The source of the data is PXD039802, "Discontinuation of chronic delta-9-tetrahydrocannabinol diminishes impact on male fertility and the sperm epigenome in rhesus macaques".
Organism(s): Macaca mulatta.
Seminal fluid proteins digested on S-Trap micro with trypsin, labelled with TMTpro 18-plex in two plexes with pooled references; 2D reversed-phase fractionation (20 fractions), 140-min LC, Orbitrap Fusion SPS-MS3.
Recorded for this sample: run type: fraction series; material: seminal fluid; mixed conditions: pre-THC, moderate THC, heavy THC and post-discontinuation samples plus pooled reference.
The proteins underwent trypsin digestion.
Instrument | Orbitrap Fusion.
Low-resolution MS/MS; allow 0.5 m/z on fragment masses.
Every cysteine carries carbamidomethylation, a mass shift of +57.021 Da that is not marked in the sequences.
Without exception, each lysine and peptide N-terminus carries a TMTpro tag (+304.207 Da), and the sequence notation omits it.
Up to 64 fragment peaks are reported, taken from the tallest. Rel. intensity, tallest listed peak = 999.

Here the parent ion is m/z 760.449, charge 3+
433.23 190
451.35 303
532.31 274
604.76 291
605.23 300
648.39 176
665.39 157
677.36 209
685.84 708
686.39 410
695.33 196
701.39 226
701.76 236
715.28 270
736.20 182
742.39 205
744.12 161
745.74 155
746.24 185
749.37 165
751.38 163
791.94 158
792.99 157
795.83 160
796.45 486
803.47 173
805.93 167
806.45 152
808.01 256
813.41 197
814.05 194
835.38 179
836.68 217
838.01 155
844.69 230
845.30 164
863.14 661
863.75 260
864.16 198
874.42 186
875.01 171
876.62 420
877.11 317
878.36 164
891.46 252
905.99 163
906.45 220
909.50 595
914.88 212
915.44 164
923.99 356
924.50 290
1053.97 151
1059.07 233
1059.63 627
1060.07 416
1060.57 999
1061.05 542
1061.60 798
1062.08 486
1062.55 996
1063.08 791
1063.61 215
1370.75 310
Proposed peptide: QVYTLPPPREELTK (99%)
Chemical formula: C92[13C]14H173N21[15N]4O29; Calculated mass: 2278.3182 Da; Backbone bonds with an ion: 7 of 13; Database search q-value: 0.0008; Neutral mass: 2278.325 Da; Cleavage: one end was not made by the enzyme
Fragment assignments: 433.23 [b1]; 451.35 [y1]; 532.31 [b2]; 648.39 [y3-NH3]; 665.39 [y3]; 685.84 [y9++]; 695.33 [b3]; 742.39 [y10++]; 796.45 [b4]; 808.01 [b11++]; 874.42 [y12++]; 891.46 [b5-H2O]; 905.99 [b13-H2O++]; 909.50 [b5]; 923.99 [y13++]; 1062.55 [y6-NH3]; 1370.75 [y9]